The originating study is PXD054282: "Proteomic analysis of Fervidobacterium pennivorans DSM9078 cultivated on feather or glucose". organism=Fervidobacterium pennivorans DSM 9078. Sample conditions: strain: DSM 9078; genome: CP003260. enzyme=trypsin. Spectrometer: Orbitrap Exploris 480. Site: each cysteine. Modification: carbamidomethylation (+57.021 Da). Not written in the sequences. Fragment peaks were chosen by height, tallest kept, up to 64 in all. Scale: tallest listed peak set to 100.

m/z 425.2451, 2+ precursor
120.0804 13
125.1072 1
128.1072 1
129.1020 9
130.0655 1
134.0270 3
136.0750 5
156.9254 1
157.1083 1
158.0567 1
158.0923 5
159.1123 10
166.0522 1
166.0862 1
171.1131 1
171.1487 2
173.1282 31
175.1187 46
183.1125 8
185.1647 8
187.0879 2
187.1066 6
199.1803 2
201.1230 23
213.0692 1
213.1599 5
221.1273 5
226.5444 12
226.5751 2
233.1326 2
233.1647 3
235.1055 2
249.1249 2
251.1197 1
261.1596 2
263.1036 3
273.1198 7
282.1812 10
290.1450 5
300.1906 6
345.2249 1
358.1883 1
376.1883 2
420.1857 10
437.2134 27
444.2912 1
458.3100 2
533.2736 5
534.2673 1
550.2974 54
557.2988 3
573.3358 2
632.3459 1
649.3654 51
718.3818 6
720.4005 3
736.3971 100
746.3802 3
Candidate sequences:
* ISVLFDR, probability 0.99
Modifications: none; Chemical formula: C39H64N10O11; Calculated mass: 848.4756 Da; Intensity explained: 86%; Backbone bonds with an ion: 6 of 6; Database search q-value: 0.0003; Protein's organism: Fervidobacterium pennivorans; Observed mass: 848.476 Da; Order not fixed by the main ion series: none
Marked peaks: 175.12 y1, 290.15 y2, 437.21 y3, 550.30 y4, 649.37 y5, 736.40 y6, 201.12 b2, 300.19 b3, 157.11 y1-H2O, 158.09 y1-NH3, 273.12 y2-NH3, 420.19 y3-NH3, 533.27 y4-NH3, 718.38 y6-H2O, 183.11 b2-H2O, 282.18 b3-H2O, 173.13 a2, 159.11 int. SV-CO, 185.16 int. VL-CO, 187.11 int. SV, 213.16 int. VL, 233.16 int. LF-CO, 235.11 int. FD-CO, 261.16 int. LF, 263.10 int. FD, 376.19 int. LFD, 120.08 immonium F